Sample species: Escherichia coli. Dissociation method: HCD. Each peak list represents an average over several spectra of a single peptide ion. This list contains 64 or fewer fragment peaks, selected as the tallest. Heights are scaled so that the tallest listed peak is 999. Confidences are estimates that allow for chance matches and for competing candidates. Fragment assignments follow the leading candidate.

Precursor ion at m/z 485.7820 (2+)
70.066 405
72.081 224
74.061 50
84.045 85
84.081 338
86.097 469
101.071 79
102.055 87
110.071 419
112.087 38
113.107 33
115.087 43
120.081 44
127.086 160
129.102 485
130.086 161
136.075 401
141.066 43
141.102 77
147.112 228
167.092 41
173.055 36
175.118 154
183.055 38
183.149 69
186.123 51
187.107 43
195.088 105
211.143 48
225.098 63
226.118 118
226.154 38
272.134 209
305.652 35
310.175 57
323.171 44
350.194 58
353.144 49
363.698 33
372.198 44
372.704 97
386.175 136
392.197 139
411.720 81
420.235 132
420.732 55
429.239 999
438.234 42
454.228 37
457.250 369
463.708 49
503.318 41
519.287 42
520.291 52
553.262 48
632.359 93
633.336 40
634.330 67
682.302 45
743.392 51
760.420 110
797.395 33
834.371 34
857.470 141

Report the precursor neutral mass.
The m/z less the proton mass (1.00728), all multiplied by 2, is 969.549 Da.

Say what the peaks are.
147.112 [y1 +K]; 503.318 [y4 +VKE]; 632.359 [y5 +E]; 760.420 [y6 +Q]; 857.470 [y7 +P]; 429.239 [y7++]; 211.143 [b2 +IP]; 129.102 [y1-H2O]; 130.086 [y1-NH3]; 743.392 [y6-NH3]; 372.198 [y6-NH3++]; 420.235 [y7-H2O++]; 183.149 [a2]; 226.118 [internal PQ]; 454.228 [internal PQEV]; 70.066 [Imm-P]; 72.081 [Imm-V]; 84.045 [Imm-E-H2O]; 84.081 [Imm-K-NH3]; 86.097 [Imm-L/I]; 101.071 [Imm-Q]; 102.055 [Imm-E]; 420.732 [y7-H2O++ M+1]

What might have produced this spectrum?
IPQEVKEK (0.99)

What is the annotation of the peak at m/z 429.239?
m/z 429.239: y7++, the last 7 residues (PQEVKEK), charge 2+.